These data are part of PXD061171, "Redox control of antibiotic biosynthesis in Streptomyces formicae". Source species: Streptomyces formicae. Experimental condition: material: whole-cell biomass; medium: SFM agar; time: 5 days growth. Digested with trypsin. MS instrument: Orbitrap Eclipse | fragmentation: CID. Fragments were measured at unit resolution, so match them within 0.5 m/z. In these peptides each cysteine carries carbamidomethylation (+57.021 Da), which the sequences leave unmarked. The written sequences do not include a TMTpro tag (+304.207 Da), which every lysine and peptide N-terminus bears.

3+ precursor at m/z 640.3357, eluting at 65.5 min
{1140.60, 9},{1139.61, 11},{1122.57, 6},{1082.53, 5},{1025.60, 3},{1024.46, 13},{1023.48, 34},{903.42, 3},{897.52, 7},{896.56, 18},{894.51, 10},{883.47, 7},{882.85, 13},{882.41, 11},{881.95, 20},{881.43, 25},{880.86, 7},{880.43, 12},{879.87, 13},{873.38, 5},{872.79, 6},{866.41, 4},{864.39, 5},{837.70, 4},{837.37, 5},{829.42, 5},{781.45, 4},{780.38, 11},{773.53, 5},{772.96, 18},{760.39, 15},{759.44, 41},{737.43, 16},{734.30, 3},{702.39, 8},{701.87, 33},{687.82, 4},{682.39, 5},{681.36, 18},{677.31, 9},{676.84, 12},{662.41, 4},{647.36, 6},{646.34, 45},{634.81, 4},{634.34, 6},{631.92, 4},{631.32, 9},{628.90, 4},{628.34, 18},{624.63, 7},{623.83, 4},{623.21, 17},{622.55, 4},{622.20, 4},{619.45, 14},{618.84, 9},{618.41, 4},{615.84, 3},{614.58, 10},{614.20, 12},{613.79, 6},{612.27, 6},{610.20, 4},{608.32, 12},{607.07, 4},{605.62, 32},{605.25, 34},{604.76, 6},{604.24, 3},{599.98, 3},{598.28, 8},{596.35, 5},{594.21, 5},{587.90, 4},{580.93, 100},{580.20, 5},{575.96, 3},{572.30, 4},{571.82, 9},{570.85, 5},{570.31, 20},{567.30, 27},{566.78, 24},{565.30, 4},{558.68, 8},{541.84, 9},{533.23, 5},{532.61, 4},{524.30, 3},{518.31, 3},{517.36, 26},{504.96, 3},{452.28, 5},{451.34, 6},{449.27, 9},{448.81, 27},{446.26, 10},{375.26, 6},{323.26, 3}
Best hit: FDNVGGEHLEAAISR, probability 0.99
Theoretical neutral mass: 1917.9869 Da
Mass error: -0.9 ppm
Share of listed intensity explained: 54%
Backbone bonds with an ion: 12 of 14
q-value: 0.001
Protein match: Oxidoreductase YncB (KY5_2485c, A0A291Q7N2)
Position in protein: 229-243
Neutral mass: 1917.985 Da
Cleavage: one end was not made by the enzyme
Order not fixed by the main ion series: F1-D2, S14-R15
Explained peaks:
375.26	y3
446.26	y4
517.36	y5
646.34	y6
759.44	y7
896.56	y8
448.81	y8^2
1082.53	y10
541.84	y10^2
1139.61	y11
570.31	y11^2
676.84	y13^2
567.30	b2
681.36	b3
780.38	b4
837.37	b5
894.51	b6
1023.48	b7
580.93	b8^2
701.87	b10^2
737.43	b11^2
772.96	b12^2
829.42	b13^2
571.82	b8-H2O^2
628.34	y6-H2O or b9-H2O^2
518.31	y5 M+1
647.36	y6 M+1
682.39	b3 M+1
760.39	y7 M+1
781.45	b4 M+1
897.52	y8 M+1
1024.46	b7 M+1
1140.60	y11 M+1